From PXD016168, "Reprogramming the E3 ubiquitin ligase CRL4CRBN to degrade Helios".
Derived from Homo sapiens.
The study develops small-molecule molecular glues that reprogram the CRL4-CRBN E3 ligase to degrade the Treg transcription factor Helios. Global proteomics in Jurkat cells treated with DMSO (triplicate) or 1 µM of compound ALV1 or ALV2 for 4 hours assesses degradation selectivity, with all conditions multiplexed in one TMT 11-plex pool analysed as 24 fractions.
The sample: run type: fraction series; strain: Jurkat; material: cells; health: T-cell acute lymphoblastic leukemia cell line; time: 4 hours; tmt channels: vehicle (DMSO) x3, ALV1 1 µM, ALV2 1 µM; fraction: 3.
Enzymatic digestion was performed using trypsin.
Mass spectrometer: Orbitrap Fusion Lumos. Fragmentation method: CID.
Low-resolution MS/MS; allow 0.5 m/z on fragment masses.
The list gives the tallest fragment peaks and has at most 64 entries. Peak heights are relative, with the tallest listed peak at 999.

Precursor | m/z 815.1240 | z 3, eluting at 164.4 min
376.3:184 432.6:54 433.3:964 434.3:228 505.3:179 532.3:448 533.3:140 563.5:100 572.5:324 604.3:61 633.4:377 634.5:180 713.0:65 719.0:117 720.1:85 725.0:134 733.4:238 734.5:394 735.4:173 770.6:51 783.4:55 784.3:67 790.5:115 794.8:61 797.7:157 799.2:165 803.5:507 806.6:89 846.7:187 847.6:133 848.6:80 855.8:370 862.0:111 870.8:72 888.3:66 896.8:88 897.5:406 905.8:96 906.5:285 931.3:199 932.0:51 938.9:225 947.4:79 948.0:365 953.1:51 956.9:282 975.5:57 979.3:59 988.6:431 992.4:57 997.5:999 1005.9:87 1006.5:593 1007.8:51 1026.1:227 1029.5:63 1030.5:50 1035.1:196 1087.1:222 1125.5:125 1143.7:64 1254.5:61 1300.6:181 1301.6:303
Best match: ASLPTLGFTHFQPAQLTTVGK[TMT6plex], confident, 99%
Modifications: a TMT 6/10/11-plex tag on K21
Calculated monoisotopic mass: 2442.3474 Da
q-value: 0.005
Source protein: Adenylosuccinate lyase (ADSL, P30566)
Organism: Homo sapiens
Precursor neutral mass: 2442.350 Da
Fragment ions:
376.3 y1
433.3 y2
532.3 y3
633.4 y4
734.5 y5
847.6 y6
975.5 y7
1143.7 y9
572.5 y9(2+)
931.3 y15(2+)
1087.1 y18(2+)
725.0 y18(3+)
888.3 b9
1300.6 b12
799.2 b15(2+)
855.8 b16(2+)
906.5 b17(2+)
956.9 b18(2+)
1006.5 b19(2+)
846.7 b16-H2O(2+)
897.5 b17-H2O(2+) or b17-NH3(2+)
948.0 b18-H2O(2+) or b18-NH3(2+)
434.3 y2 M+1
533.3 y3 M+1
634.5 y4 M+1
735.4 y5 M+1
848.6 y6 M+1